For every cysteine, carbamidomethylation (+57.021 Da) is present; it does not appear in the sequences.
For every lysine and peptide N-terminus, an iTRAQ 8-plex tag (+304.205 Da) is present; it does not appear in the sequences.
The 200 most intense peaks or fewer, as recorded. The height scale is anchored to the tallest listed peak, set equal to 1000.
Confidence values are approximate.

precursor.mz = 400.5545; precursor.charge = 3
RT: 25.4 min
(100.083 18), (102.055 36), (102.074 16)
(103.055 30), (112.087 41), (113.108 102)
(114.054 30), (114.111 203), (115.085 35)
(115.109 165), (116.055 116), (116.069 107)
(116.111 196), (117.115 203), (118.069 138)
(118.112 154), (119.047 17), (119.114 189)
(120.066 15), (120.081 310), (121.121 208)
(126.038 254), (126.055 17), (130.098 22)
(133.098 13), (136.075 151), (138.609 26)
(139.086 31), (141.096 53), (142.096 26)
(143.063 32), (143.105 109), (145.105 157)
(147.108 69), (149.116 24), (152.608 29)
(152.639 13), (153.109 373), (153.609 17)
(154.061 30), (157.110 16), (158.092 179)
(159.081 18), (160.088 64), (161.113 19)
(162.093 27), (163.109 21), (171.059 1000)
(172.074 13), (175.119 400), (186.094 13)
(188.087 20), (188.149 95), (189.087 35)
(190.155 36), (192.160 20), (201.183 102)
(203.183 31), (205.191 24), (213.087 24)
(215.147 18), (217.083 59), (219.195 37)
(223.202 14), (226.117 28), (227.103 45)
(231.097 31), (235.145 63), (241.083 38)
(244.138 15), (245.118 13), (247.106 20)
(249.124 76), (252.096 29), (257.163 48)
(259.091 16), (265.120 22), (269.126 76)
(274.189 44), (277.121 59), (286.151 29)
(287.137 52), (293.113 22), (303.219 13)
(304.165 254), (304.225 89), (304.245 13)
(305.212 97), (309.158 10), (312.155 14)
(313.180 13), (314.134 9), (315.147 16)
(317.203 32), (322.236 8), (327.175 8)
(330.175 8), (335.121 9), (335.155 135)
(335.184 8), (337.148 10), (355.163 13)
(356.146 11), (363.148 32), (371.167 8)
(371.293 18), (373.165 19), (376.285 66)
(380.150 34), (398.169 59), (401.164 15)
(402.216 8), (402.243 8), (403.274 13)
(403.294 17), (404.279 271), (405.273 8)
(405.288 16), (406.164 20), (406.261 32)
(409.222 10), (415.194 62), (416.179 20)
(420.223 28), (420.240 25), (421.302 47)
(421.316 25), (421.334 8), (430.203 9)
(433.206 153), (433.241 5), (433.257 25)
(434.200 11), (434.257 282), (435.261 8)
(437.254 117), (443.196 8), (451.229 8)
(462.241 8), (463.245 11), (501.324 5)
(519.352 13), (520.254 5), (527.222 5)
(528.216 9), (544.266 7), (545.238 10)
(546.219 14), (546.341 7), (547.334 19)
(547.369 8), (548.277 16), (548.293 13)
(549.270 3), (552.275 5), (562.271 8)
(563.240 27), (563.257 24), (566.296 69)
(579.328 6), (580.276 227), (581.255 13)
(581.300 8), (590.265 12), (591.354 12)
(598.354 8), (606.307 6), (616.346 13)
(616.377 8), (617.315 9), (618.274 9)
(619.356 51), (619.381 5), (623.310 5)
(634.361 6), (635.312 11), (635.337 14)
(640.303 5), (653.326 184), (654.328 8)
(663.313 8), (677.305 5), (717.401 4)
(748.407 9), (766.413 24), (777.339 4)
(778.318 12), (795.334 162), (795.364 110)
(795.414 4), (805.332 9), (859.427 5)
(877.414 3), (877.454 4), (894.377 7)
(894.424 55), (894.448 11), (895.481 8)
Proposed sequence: ELSEYVR [firm]
Mods: only the fixed ones | Share of listed intensity explained: 31% | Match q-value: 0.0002 | From protein: eIF5-mimic protein 2 (Bzw1, Q9CQC6) | Residues: 240-246
Labelled peaks: y1 at 175.119, b1 at 434.257, tag reporter at 121.121, tag reporter at 114.111, tag reporter at 117.115, tag reporter at 116.111, tag reporter at 119.114, y5 at 653.326, y1-NH3 at 158.092, tag reporter at 115.109, tag reporter at 118.112, imm Y at 136.075, y3 at 437.254, tag reporter at 113.108, whole tag at 305.212, y4 at 566.296, y2-NH3 at 257.163, y2 at 274.189, imm R-NH3 at 112.087, imm E at 102.055, int. SEY at 380.150, a1 at 406.261, y3-NH3 at 420.223, y6 at 766.413, y1-H2O at 157.110, a2 at 519.352, y5-H2O at 635.312, y6-H2O at 748.407, b1 13C at 435.261, y5 13C at 654.328, y4-NH3 at 549.270

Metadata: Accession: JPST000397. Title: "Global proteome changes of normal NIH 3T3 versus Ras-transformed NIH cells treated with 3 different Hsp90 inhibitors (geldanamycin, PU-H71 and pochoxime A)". organism=Mus musculus. Conditions of this sample: material: cultured fibroblast cells; time: 24 h treatment; medium: DMEM with 10% fetal bovine serum; mixed in run: normal NIH-3T3 and Ras-transformed NIH-3T3 cells treated with vehicle (DMSO), geldanamycin, PU-H71 or pochoxime A. Digestion of the proteins employed trypsin. The measurements were made on TripleTOF 5600.